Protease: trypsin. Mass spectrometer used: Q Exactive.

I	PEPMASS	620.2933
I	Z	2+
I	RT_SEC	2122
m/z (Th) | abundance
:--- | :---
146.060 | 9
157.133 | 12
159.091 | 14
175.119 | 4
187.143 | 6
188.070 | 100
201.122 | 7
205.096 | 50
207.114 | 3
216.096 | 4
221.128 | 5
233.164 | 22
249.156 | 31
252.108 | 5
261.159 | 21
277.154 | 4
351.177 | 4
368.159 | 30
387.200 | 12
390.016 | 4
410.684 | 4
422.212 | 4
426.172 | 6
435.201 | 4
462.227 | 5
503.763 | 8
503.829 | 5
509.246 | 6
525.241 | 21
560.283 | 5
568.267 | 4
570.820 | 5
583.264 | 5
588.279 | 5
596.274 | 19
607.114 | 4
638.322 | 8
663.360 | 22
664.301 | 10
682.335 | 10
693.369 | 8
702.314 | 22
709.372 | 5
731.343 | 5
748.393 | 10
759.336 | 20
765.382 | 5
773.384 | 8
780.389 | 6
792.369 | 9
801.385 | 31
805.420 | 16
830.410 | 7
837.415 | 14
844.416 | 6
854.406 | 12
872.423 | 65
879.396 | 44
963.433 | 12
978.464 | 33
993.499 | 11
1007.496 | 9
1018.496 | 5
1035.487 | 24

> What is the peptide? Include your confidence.
YISSHNVAYW - 0.99

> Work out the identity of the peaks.
b8	872.423
y1	205.096
b7	801.385
a2	249.156
y2	368.159
b9	1035.487
b6	702.314
immonium W	159.091
b8-H2O	854.406
y8	963.433
a9	1007.496
SSHN internal	426.172
b9-H2O^2+	509.246
a5	560.283
b5	588.279
HNVA internal	422.212
HNV internal	351.177
b2	277.154

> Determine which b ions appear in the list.
b2, b5, b6, b7, b8 and b9.

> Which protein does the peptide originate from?
Probable alpha,alpha-trehalose-phosphate synthase [UDP-forming] 11 (TPS11, Q9ZV48), residues 519 to 528 (other genes whose proteins hold it: 3).

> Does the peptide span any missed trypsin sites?
None.

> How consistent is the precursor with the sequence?
The error is 0.0 ppm, given a calculated m/z of 620.2933.